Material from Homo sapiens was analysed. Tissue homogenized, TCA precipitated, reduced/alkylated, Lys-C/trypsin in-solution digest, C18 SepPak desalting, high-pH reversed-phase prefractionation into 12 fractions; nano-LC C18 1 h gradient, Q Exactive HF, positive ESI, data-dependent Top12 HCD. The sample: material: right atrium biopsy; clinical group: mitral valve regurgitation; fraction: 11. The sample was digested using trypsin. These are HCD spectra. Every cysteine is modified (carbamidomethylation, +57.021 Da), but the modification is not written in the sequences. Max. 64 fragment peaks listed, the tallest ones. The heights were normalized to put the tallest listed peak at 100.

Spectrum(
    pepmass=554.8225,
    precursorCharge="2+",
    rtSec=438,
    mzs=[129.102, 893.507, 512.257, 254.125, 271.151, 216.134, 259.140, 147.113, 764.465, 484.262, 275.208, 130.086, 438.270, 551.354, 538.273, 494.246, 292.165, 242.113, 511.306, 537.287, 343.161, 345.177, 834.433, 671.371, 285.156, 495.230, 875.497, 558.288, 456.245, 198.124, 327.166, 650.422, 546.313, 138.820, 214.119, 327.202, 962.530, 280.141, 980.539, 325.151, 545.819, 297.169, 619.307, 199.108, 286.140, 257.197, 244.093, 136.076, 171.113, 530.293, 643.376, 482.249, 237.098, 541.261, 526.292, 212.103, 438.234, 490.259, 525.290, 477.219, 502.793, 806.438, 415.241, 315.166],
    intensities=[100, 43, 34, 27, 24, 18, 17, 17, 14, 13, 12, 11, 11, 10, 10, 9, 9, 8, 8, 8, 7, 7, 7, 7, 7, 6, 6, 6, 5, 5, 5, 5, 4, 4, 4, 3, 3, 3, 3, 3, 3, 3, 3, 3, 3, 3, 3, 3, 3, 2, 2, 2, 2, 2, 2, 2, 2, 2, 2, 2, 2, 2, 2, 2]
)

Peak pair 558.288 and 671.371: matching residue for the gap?
Here the gap is 113.083, a match for leucine or isoleucine (L/I) with its residue mass of 113.084.

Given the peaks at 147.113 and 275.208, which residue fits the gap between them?
The difference is 128.095, which corresponds to lysine (K), residue mass 128.095.

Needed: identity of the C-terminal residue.
K, that is, lysine.

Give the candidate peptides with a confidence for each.
SKENVLYKK (confidence 0.99)

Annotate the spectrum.
129.102 is y1-H2O, 893.507 is y7, 216.134 is b2, 147.113 is y1, 764.465 is y6, 275.208 is y2, 130.086 is y1-NH3, 438.270 is y3, 551.354 is y4, 511.306 is y8++, 343.161 is int. ENV, 345.177 is b3, 834.433 is b7, 671.371 is b6, 875.497 is y7-H2O, 558.288 is b5, 456.245 is int. ENVL, 198.124 is b2-H2O, 327.166 is b3-H2O, 650.422 is y5, 546.313 is precursor-NH3++, 327.202 is int. NVL, 962.530 is b8, 325.151 is int. ENV-H2O, 545.819 is precursor-H2O++, 199.108 is b2-NH3, 257.197 is y2-H2O, 136.076 is Y immonium, 530.293 is a5, 643.376 is a6, 541.261 is b5-NH3, 502.793 is y8-NH3++, 806.438 is a7

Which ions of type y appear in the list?
y1, y2, y3, y4, y5, y6, y7 and y8.